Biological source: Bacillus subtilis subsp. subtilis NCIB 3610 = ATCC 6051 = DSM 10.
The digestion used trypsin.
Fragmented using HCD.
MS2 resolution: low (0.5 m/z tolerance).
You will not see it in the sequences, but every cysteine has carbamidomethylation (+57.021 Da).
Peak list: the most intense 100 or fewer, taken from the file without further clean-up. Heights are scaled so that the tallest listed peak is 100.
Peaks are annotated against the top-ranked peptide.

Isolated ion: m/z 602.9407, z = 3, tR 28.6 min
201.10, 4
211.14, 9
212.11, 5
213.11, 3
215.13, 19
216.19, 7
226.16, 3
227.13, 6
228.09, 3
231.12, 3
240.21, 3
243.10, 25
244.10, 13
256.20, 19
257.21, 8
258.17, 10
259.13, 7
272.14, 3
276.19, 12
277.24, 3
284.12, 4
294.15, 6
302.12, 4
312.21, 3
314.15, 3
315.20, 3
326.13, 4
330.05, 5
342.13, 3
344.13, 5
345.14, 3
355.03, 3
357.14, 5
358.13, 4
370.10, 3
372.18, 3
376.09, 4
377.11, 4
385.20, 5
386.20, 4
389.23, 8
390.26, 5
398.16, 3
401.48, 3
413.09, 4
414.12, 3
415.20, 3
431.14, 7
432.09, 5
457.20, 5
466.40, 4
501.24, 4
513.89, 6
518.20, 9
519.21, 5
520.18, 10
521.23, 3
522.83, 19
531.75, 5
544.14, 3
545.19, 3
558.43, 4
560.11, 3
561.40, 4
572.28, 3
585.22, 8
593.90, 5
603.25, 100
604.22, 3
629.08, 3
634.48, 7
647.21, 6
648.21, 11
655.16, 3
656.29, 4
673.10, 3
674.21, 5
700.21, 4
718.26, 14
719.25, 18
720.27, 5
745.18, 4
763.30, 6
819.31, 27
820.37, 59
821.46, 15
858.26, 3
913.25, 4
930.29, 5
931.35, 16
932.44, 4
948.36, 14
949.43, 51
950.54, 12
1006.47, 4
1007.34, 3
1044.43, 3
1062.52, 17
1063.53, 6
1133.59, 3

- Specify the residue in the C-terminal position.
  Lysine (K)

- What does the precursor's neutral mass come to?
  Multiplying (m/z − 1.00728) by 3 gives a neutral mass of 1805.800 Da.

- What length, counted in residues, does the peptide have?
  It contains 16 residues.

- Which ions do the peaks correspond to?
  294.15 y(2), 520.18 y(4), 634.48 y(5), 763.30 y(6), 949.43 y(7), 1006.47 y(8), 243.10 b(2), 357.14 b(4), 585.22 b(6), 700.21 b(7), 858.26 b(9), 1044.43 b(10), 522.83 b(10)++, 276.19 y(2)-H2O, 931.35 y(7)-H2O, 513.89 b(10)-H2O++, 215.13 a(2), 272.14 a(3), 521.23 y(4) 13C, 950.54 y(7) 13C, 1007.34 y(8) 13C

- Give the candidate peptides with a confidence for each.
  KNGGNNDTGWENPEFK - 0.99

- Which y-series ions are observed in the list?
  y2, y4, y5, y6, y7 and y8.